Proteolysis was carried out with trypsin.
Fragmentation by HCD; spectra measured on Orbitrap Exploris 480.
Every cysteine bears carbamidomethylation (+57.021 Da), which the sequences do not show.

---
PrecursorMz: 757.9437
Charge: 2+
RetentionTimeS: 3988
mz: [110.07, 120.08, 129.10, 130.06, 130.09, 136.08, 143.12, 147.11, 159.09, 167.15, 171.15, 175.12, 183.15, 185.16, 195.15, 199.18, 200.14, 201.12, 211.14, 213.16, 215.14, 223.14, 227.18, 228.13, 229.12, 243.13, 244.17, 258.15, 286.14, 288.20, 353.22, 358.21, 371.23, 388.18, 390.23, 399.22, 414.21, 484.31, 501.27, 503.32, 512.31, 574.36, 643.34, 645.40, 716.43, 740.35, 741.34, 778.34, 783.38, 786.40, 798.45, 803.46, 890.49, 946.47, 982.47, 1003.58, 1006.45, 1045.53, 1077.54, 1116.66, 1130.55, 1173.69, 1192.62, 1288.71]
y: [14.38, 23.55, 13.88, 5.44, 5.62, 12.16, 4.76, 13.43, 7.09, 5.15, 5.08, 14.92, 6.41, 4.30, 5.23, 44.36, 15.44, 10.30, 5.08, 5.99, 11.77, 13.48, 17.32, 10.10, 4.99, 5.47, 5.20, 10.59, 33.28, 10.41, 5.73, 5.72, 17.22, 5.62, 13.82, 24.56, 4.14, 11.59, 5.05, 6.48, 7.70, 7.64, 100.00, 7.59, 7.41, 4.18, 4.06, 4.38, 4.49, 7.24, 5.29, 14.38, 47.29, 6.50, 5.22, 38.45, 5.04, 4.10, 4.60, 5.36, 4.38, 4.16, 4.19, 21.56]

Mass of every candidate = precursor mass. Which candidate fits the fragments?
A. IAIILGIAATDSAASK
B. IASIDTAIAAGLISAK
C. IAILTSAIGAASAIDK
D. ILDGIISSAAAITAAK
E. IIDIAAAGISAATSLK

Answer: D
Counting the matched b and y ions gives 1 for A, 1 for B, 1 for C, 15 for D and 4 for E.

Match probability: 0.99
Fragment annotation: 147.11 = y1; 390.23 = y4; 503.32 = y5; 574.36 = y6; 645.40 = y7; 716.43 = y8; 803.46 = y9; 890.49 = y10; 1003.58 = y11; 1116.66 = y12; 1173.69 = y13; 1288.71 = y14; 227.18 = b2; 399.22 = b4; 512.31 = b5; 129.10 = y1-18; 130.09 = y1-17; 200.14 = y2-18; 201.12 = y2-17; 199.18 = a2; 371.23 = a4; 484.31 = a5; 286.14 = LDG internal